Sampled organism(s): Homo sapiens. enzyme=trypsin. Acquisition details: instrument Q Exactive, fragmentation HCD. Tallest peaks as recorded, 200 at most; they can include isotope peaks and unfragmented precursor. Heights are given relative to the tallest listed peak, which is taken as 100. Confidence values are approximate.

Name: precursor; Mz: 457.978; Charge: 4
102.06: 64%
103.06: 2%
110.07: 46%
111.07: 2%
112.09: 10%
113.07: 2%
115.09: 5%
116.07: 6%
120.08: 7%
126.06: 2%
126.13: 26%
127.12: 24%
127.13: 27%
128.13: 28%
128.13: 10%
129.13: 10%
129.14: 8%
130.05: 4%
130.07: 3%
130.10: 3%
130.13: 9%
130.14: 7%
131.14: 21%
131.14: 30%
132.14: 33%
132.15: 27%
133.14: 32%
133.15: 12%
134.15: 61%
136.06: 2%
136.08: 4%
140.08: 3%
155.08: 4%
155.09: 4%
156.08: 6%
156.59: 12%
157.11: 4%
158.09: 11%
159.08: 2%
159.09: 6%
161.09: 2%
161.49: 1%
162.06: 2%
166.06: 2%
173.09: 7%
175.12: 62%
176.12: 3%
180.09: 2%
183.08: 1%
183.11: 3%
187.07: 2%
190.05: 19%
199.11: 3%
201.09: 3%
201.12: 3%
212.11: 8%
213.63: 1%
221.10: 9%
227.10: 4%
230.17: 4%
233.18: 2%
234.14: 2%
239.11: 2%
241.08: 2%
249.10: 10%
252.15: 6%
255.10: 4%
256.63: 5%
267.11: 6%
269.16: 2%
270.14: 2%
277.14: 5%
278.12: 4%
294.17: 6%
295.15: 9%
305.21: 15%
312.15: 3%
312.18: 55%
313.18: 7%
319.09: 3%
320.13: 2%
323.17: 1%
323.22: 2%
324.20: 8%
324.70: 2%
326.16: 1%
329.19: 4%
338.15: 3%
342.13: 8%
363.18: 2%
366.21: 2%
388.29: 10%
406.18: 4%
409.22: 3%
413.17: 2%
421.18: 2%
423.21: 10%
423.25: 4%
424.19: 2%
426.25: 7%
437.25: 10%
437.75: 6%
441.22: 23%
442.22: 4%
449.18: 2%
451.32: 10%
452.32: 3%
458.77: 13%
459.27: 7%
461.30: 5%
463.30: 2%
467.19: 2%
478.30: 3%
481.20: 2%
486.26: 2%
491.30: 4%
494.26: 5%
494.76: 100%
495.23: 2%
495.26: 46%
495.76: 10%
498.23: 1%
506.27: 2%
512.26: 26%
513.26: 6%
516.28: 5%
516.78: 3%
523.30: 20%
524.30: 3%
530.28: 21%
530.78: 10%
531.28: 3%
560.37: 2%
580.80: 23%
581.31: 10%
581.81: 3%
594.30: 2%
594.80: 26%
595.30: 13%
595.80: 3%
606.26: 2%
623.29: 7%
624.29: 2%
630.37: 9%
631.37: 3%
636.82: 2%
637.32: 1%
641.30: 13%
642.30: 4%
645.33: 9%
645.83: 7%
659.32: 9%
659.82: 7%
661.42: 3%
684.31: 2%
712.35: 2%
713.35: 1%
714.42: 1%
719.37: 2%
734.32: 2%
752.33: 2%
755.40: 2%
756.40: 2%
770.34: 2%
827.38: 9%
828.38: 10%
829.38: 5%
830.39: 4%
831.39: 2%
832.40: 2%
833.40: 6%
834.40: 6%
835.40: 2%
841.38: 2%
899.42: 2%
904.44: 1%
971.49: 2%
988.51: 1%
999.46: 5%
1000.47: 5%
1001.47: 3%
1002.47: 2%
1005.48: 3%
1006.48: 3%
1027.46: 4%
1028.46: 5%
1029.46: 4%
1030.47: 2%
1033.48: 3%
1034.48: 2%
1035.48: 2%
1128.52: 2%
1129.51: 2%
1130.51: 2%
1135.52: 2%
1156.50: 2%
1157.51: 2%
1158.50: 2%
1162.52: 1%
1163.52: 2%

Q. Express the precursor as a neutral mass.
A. 1827.883 Da = 4 × (m/z − 1.00728).

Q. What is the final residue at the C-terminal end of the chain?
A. Arginine, i.e. R.

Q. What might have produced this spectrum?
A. [+304.2071]-WRPEDAEEAEHR (99%)

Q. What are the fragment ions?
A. immonium E at 102.06, immonium E M+1 at 103.06, immonium H at 110.07, immonium H M+1 at 111.07, immonium R-NH3 at 112.09, reporter ion at 126.13, reporter ion at 127.12, reporter ion at 127.13, reporter ion at 128.13, reporter ion at 128.13, reporter ion at 129.13, reporter ion at 129.14, reporter ion at 130.13, reporter ion at 130.14, reporter ion at 131.14, reporter ion at 131.14, reporter ion at 132.14, reporter ion at 132.15, reporter ion at 133.14, reporter ion at 133.15, reporter ion at 134.15, y2^2 at 156.59, y1-H2O at 157.11, y1-NH3 at 158.09, internal DA-CO at 159.08, immonium W at 159.09, internal AE-CO at 173.09, y1 at 175.12, y1 M+1 at 176.12, internal AE-H2O at 183.08, internal DA at 187.07, internal PE-CO at 199.11, internal AE at 201.09, y3-H2O^2 at 212.11, internal PE at 227.10, internal EH-CO at 239.11, internal EH-H2O at 249.10, y4^2 at 256.63, internal EH at 267.11, y2-H2O at 294.17, y2-NH3 at 295.15, tag ion at 305.21, y5-H2O^2 at 312.15, y2 at 312.18, y2 M+1 at 313.18, internal AEH-H2O at 320.13, b2^2 at 324.20, b2^2 M+1 at 324.70, internal AEH at 338.15, internal PED at 342.13, internal PEDA at 413.17, y3-H2O at 423.21, b4^2 at 437.25, b4^2 M+1 at 437.75, y3 at 441.22, y3 M+1 at 442.22, a1 at 463.30, internal EAEH at 467.19, b1 at 491.30, b5^2 at 494.76, y4-NH3 at 495.23, b5^2 M+1 at 495.26, b5^2 M+2 at 495.76, internal RPED at 498.23, y4 at 512.26, y4 M+1 at 513.26, b6^2 at 530.28, b6^2 M+1 at 530.78, b6^2 M+2 at 531.28, b7^2 at 594.80, b7^2 M+1 at 595.30, b7^2 M+2 at 595.80, y5-H2O at 623.29, y5-H2O M+1 at 624.29, b2-NH3 at 630.37, b2-NH3 M+1 at 631.37, y5 at 641.30, y5 M+1 at 642.30, b8^2 at 659.32, b8^2 M+1 at 659.82, y6-H2O at 752.33, y6 at 770.34, y7 at 841.38, b5-NH3 at 971.49, b5 at 988.51

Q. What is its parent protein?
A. Histone RNA hairpin-binding protein (SLBP, Q14493), residues 40 to 51.

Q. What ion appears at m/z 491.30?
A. The signal at m/z 491.30 corresponds to b1, namely the first residue (W), charge 1+.

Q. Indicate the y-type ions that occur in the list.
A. y1, y2, y3, y4, y5, y6 and y7.